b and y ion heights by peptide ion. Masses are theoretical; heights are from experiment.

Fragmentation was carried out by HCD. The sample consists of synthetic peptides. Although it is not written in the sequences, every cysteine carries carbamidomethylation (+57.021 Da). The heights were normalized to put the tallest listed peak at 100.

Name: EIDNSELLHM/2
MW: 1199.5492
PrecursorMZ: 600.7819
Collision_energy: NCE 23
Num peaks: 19
150.058 4 y1
243.134 31 b2
287.117 44 y2
358.161 4 b3
400.201 31 y3
422.205 5 y7^2+
472.204 4 b4
479.719 16 y8^2+
513.285 50 y4
526.256 5 b9^2+
536.261 7 y9^2+
559.236 4 b5
642.328 37 y5
688.278 3 b6
729.360 53 y6
801.362 2 b7
843.403 25 y7
914.447 2 b8
958.430 100 y8

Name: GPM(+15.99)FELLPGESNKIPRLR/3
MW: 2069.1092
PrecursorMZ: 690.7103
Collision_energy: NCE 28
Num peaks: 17
155.081 5 b2
175.119 5 y1
288.203 1 y2
302.117 10 b3
449.185 5 b4
492.309 4 y8^2+
541.357 3 y4
578.228 7 b5
585.341 4 y10^2+
633.867 100 y11^2+
690.410 92 y12^2+
746.952 49 y13^2+
804.396 6 b7
811.473 37 y14^2+
885.007 50 y15^2+
958.525 15 y16^2+
1266.728 1 y11

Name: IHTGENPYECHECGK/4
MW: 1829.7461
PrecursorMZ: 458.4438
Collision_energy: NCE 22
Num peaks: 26
147.113 1 y1
204.134 2 y2
251.150 13 b2
269.635 7 b5^2+
315.637 1 y5^2+
326.656 6 b6^2+
352.198 4 b3
364.165 3 y3
375.182 2 b7^2+
393.823 90 y9^3+
395.652 6 y6^2+
409.219 5 b4
431.838 3 y10^3+
460.173 16 y7^2+
493.208 2 y4
538.262 26 b5
541.705 38 y8^2+
590.232 100 y9^2+
601.251 1 b10^2+
630.266 2 y5
647.253 4 y10^2+
652.305 28 b6
749.358 1 b7
790.297 1 y6
919.340 4 y7
1082.403 2 y8

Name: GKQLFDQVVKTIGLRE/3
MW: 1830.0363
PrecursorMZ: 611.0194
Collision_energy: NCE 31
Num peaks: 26
148.060 25 y1
186.124 76 b2
304.162 3 y2
314.182 29 b3
408.751 18 y7^2+
417.246 3 y3
427.266 16 b4
458.285 6 y8^2+
474.267 33 y4
507.819 3 y9^2+
571.848 27 y10^2+
574.335 7 b5
587.351 20 y5
622.854 6 b11^2+
629.362 31 y11^2+
688.399 62 y6
702.896 74 y12^2+
759.438 100 y13^2+
816.494 51 y7
823.467 92 y14^2+
915.562 29 y8
1014.631 9 y9
1015.557 11 b9
1142.689 5 y10
1257.716 5 y11
1404.785 3 y12

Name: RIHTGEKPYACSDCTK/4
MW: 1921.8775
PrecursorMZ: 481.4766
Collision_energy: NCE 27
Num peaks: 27
147.113 26 y1
204.129 60 b3^2+
254.653 41 b4^2+
270.192 12 b2
305.629 15 y5^2+
347.685 11 b6^2+
361.530 18 b9^3+
385.209 62 b10^3+
385.644 24 y6^2+
407.251 100 b3
408.191 40 y3
411.733 16 b7^2+
438.552 37 b11^3+
505.905 29 b13^3+
506.218 70 y13^3+
523.218 41 y4
541.791 22 b9^2+
551.905 12 y14^3+
577.309 23 b10^2+
610.250 94 y5
615.268 25 y10^2+
708.300 66 y12^2+
758.354 22 b13^2+
758.824 43 y13^2+
770.281 63 y6
841.318 19 y7
1101.434 12 y9

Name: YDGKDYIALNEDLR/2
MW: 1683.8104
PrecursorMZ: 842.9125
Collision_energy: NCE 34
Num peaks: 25
175.119 19 y1
279.098 21 b2
288.203 100 y2
336.119 5 b3
403.230 8 y3
428.198 3 b7^2+
464.214 12 b4
532.273 5 y4
579.241 28 b5
646.315 20 y5
675.357 4 y11^2+
703.867 5 y12^2+
742.304 12 b6
759.400 30 y6
761.381 3 y13^2+
830.437 96 y7
855.388 6 b7
926.425 3 b8
943.521 52 y8
1039.510 1 b9
1106.584 48 y9
1221.611 60 y10
1349.706 2 y11
1397.622 1 b12
1406.727 4 y12

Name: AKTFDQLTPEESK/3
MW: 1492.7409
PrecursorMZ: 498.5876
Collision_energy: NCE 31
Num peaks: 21
147.113 12 y1
200.139 11 b2
234.145 12 y2
282.145 2 b5^2+
295.145 29 y5^2+
301.187 3 b3
345.669 6 y6^2+
346.174 10 b6^2+
363.187 11 y3
402.716 1 b7^2+
448.255 2 b4
453.240 6 b8^2+
492.230 10 y4
563.282 8 b5
589.283 100 y5
674.325 7 b12^2+
690.330 25 y6
691.341 26 b6
803.415 3 y7
804.425 11 b7
905.473 1 b8

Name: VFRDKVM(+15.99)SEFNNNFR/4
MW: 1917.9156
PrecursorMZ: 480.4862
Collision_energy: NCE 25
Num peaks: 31
161.597 1 y2^2+
175.119 25 y1
218.619 4 y3^2+
247.144 2 b2
275.640 6 y4^2+
298.162 1 b7^3+
322.187 72 y2
327.173 1 b8^3+
332.662 2 y5^2+
370.187 16 b9^3+
373.221 2 b6^2+
403.245 2 b3
419.210 14 b10^3+
436.230 54 y3
446.739 8 b7^2+
457.224 4 b11^3+
490.255 17 b8^2+
495.238 7 b12^3+
518.272 3 b4
533.252 26 b13^3+
550.273 34 y4
554.776 100 b9^2+
628.311 54 b10^2+
646.367 2 b5
664.316 4 y5
685.332 36 b11^2+
742.354 12 b12^2+
745.436 2 b6
799.375 1 b13^2+
892.471 2 b7
1108.546 1 b9

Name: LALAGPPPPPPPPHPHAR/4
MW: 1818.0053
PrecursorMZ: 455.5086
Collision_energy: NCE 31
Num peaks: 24
175.119 6 y1
185.128 6 b2
240.638 3 y4^2+
309.167 8 y5^2+
335.851 2 y9^3+
357.693 8 y6^2+
368.202 6 y10^3+
383.215 2 y3
400.553 5 y11^3+
406.220 61 y7^2+
426.271 9 b5
432.904 5 y12^3+
454.746 78 y8^2+
480.268 19 y4
503.272 89 y9^2+
523.324 100 b6
551.799 46 y10^2+
600.325 17 y11^2+
617.327 4 y5
620.377 10 b7
714.379 15 y6
811.432 22 y7
908.485 27 y8
1005.538 10 y9

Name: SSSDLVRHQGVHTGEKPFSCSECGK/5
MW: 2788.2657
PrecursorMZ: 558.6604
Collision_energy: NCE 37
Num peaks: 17
147.113 32 y1
175.071 70 b2
204.134 45 y2
364.165 84 y3
370.639 5 y6^2+
493.208 20 y4
536.215 42 y9^2+
541.901 7 y14^3+
580.240 47 y5
652.329 13 b12^2+
693.295 13 y12^2+
740.270 36 y6
743.819 24 y13^2+
827.302 100 y7
908.458 21 b17^2+
974.371 32 y8
1071.423 62 y9

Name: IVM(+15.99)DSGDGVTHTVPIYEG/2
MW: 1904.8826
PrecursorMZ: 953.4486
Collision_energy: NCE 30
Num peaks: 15
205.082 15 y2
213.160 38 b2
360.195 30 b3
368.145 58 y3
562.254 8 b5
578.282 100 y5
615.277 11 b12^2+
664.811 18 b13^2+
677.350 8 y6
713.338 14 b14^2+
1229.547 28 b12
1328.615 62 b13
1344.643 11 y13
1538.752 13 b15
1546.702 17 y15

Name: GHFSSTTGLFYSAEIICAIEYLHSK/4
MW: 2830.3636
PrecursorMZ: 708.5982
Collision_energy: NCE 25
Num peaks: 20
147.113 4 y1
234.145 5 y2
371.204 5 y3
444.714 17 b9^2+
518.248 8 b10^2+
599.634 5 y15^3+
648.657 13 y16^3+
718.315 5 b7
738.382 14 y12^2+
773.900 27 y13^2+
775.337 37 b8
817.416 79 y14^2+
888.421 61 b9
898.948 100 y15^2+
960.515 8 y8
972.482 54 y16^2+
1035.489 22 b10
1057.535 7 y18^2+
1120.546 19 y9
1233.630 7 y10